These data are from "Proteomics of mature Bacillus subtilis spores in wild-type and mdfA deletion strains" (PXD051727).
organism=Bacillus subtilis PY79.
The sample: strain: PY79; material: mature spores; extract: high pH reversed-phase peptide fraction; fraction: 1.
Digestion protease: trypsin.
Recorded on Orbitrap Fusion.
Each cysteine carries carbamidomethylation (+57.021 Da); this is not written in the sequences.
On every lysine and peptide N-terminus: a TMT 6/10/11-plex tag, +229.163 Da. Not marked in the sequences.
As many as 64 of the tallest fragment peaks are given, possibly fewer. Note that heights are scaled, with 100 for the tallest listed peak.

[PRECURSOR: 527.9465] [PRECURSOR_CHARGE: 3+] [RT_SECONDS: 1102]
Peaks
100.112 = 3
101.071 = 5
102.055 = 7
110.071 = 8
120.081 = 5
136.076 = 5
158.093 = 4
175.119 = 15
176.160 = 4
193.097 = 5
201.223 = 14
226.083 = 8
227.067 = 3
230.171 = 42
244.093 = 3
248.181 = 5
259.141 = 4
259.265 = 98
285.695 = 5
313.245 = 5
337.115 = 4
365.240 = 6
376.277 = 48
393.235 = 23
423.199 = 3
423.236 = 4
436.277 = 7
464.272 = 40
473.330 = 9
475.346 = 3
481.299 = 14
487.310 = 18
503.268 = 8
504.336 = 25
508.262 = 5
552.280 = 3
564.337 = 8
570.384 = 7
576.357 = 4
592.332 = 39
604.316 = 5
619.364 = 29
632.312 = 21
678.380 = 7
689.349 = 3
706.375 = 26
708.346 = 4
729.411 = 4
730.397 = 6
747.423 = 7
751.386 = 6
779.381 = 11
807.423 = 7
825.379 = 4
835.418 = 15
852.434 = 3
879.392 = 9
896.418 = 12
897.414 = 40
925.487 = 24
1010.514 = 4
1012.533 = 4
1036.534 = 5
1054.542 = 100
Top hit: YAQNEQDQK
P(correct): 0.99
PTMs: only the fixed ones
Formula: C62[13C]8H110N16[15N]2O23
Precursor error: -1.5 ppm
Matched intensity: 43%
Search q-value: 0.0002
Protein: Sigma-G-dependent sporulation-specific SASP protein (csgA, P54379)
Residues the ladder does not order: none
Peak assignments: 101.071 [immonium Q], 102.055 [immonium E], 136.076 [immonium Y], 230.171 [tag ion], 365.240 [a(1)], 376.277 [y(1)], 393.235 [b(1)], 436.277 [a(2)], 464.272 [b(2)], 487.310 [y(2)-NH3], 504.336 [y(2)], 564.337 [a(3)], 592.332 [b(3)], 619.364 [y(3)], 678.380 [a(4)], 689.349 [b(4)-NH3], 706.375 [b(4)], 729.411 [y(4)-H2O], 730.397 [y(4)-NH3], 747.423 [y(4)], 807.423 [a(5)], 835.418 [b(5)]
Probable co-eluting peptide: GSEEFTR, charge 2, m/z 527.77; its peaks: 175.119 [y(1)], 423.236 [y(3)], 503.268 [b(3)], 552.280 [y(4)], 632.312 [b(4)], 779.381 [b(5)]